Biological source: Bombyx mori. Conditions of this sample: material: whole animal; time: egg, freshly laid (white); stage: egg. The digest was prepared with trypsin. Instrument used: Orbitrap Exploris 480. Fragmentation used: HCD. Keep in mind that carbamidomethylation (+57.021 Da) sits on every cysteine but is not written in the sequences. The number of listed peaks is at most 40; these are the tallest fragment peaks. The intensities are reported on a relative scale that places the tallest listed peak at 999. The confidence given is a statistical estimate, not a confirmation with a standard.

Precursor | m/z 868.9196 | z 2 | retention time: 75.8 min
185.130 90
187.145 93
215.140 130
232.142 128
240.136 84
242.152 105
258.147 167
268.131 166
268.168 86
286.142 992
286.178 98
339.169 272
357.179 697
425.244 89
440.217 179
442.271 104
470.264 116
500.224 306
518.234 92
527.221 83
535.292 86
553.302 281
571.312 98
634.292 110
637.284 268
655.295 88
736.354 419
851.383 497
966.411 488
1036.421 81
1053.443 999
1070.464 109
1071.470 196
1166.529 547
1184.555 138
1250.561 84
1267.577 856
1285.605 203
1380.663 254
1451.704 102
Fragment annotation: 185.130 [int LA], 187.145 [int LT-CO], 215.140 [int LT], 232.142 [y2], 242.152 [int GLA], 258.147 [a3], 268.131 [b3-H2O], 268.168 [int ALT-H2O], 286.142 [b3], 286.178 [int ALT], 339.169 [b4-H2O], 357.179 [b4], 442.271 [a5], 470.264 [b5], 500.224 [y5-H2O], 518.234 [y5], 527.221 [y10(2+)], 553.302 [b6-H2O], 571.312 [b6], 634.292 [y12(2+)], 637.284 [y6-H2O], 655.295 [y6], 736.354 [y7-H2O], 851.383 [y8-H2O], 966.411 [y9], 1036.421 [y10-NH3], 1053.443 [y10], 1166.529 [y11], 1267.577 [y12], 1380.663 [y13], 1451.704 [y14]
Match: DGLALTLSN(-nh3)DVHGNDGR (confidence 70%)
Neutral mass: 1735.825 Da